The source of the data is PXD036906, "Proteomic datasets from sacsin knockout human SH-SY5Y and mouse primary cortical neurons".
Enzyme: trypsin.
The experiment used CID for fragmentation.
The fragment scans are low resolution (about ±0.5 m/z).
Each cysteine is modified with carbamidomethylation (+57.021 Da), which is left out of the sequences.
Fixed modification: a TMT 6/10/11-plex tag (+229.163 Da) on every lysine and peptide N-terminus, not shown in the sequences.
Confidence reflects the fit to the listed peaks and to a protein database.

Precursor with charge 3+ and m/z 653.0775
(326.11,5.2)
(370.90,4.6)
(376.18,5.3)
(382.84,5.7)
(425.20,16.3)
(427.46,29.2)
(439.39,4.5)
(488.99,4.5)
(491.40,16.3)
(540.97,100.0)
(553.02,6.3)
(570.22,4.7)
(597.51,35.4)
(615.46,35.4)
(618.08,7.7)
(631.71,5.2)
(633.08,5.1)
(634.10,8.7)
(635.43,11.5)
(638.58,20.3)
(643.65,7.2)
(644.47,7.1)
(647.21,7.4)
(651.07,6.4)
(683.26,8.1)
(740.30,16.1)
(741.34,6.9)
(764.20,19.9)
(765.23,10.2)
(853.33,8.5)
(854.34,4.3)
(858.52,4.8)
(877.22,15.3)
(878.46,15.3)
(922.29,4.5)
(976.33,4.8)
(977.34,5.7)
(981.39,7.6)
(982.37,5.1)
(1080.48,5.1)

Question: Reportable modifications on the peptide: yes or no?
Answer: The answer is no.

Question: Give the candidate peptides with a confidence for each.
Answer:
1. VQLLGLQVLLPEHLR 0.99

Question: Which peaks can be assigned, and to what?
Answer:
* 540.97 = b8(2+)
* 597.51 = b9(2+)
* 764.20 = y6
* 491.40 = b7(2+)
* 740.30 = b5
* 877.22 = y7
* 765.23 = y6 M+1
* 634.10 = y5-NH3
* 853.33 = b6
* 683.26 = b4
* 981.39 = b7
* 741.34 = b5 M+1
* 651.07 = y5
* 982.37 = b7 M+1
* 633.08 = y5-H2O
* 1080.48 = b8
* 976.33 = y8
* 570.22 = b3
* 854.34 = b6 M+1

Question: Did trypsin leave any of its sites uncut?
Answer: No site was missed.

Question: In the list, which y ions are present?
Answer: y5, y6, y7 and y8.

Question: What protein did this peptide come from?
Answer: BMP/retinoic acid-inducible neural-specific protein 2 (Brinp2, Q6DFY8), residues 255 to 269.